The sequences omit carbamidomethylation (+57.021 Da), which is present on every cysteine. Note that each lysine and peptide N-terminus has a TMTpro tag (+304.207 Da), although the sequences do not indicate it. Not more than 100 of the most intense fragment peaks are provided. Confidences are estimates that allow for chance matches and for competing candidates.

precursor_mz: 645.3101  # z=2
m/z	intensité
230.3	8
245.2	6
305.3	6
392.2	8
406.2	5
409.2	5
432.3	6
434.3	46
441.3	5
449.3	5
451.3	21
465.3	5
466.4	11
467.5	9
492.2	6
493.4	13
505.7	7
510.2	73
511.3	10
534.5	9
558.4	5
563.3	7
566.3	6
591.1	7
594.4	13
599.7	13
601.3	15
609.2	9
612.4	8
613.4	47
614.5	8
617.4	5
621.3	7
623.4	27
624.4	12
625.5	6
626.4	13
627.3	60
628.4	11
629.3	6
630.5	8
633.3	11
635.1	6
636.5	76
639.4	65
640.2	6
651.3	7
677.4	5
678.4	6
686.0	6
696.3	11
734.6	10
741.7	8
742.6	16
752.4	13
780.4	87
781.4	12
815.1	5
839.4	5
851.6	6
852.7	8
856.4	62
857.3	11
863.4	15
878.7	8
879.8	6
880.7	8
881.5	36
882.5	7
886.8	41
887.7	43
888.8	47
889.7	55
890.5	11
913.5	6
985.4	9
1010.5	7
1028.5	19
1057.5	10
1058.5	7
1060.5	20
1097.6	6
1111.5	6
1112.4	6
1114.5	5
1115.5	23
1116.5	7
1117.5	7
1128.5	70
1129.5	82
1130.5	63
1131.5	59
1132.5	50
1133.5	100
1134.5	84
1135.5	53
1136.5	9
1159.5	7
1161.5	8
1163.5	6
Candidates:
- ECGETFSR | firm, 99%
PTMs: only the fixed ones; Elemental formula: C47[13C]7H85N13[15N]2O19S; Precursor error: +1.1 ppm; Explained intensity: 35%; Cleavages seen: 7 of 7; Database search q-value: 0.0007; Protein's organism: Rattus norvegicus; Measured neutral mass: 1288.606 Da
Fragment annotation:
mz,ion
245.2,y2-17
392.2,y3-17
406.2,a1
409.2,y3
434.3,b1
492.2,y4-18
510.2,y4
511.3,y4 isotope
566.3,a2
594.4,b2
621.3,y5-18
623.4,a3
633.3,b3-18
636.5,precursor-18^2+
639.4,y5
651.3,b3
678.4,y6-18
696.3,y6
752.4,a4
780.4,b4
781.4,b4 isotope
839.4,y7-17
856.4,y7
857.3,y7 isotope
863.4,b5-18
881.5,b5
882.5,b5 isotope
1010.5,b6-18
1028.5,b6
1097.6,b7-18
1115.5,b7
1116.5,b7 isotope

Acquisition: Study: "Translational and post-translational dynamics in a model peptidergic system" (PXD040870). organism=Rattus norvegicus. Proteome and phosphoproteome of rat supraoptic nucleus (neuronal cell bodies) and neurointermediate lobe (axonal terminals) were compared between control rats and rats water-deprived for 48 hours. Samples were TMTpro 16-plex labelled, pooled and fractionated by high pH reversed-phase chromatography before LC-MS/MS. Conditions of this sample: strain: Sprague Dawley; material: supraoptic nucleus (neuronal cell bodies); group: treatments mixed within TMT plex: control and 48 h water deprivation; fraction: 12. The sample was digested using trypsin. The instrument was Orbitrap Fusion Lumos, and the fragmentation method was CID. Low-resolution MS/MS; allow 0.5 m/z on fragment masses.